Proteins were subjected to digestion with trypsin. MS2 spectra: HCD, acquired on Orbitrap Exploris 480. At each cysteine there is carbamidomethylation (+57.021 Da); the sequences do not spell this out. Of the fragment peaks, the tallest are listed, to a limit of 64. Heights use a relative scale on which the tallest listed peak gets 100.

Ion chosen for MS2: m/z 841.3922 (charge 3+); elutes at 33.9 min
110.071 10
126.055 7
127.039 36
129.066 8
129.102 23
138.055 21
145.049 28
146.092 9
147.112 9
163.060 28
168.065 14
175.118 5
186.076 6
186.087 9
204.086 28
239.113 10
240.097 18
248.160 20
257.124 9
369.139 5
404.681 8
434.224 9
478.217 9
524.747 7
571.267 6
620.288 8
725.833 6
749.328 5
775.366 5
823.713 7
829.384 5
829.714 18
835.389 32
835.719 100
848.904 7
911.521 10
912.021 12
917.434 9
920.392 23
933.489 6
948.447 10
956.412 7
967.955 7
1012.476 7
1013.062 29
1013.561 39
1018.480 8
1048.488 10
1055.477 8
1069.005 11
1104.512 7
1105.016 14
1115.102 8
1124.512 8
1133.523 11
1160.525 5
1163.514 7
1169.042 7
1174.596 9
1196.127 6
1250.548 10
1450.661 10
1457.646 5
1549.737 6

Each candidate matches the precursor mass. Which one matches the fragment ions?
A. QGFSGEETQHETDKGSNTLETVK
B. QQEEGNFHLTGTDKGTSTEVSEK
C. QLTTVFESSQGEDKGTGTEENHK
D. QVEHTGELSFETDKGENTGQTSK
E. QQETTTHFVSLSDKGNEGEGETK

QQETTTHFVSLSDKGNEGEGETK, labeled E. The b and y ions that match come to 3 for A, 5 for B, 1 for C, 1 for D and 21 for E.

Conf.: confident
Ions assigned:
110.071 Imm-H
129.102 y1-H2O
147.112 y1
239.113 b2-H2O
240.097 b2-NH3
248.160 y2
257.124 b2
369.139 b3-NH3
404.681 b7-H2O(2+)
434.224 y4
478.217 b8-H2O(2+)
524.747 y10(2+)
571.267 b10-H2O(2+)
620.288 y6
725.833 y14(2+)
749.328 y7
775.366 y15(2+)
835.389 parent-H2O(3+)
835.719 parent-NH3(3+)
848.904 y16(2+)
917.434 y17(2+)
920.392 y9
956.412 b8-NH3
967.955 y18(2+)
1018.480 y19(2+)
1048.488 y10
1055.477 b9-NH3
1069.005 y20(2+)
1124.512 y21-H2O(2+)
1133.523 y21(2+)
1163.514 y11
1250.548 y12
1450.661 y14
1457.646 b13-NH3
1549.737 y15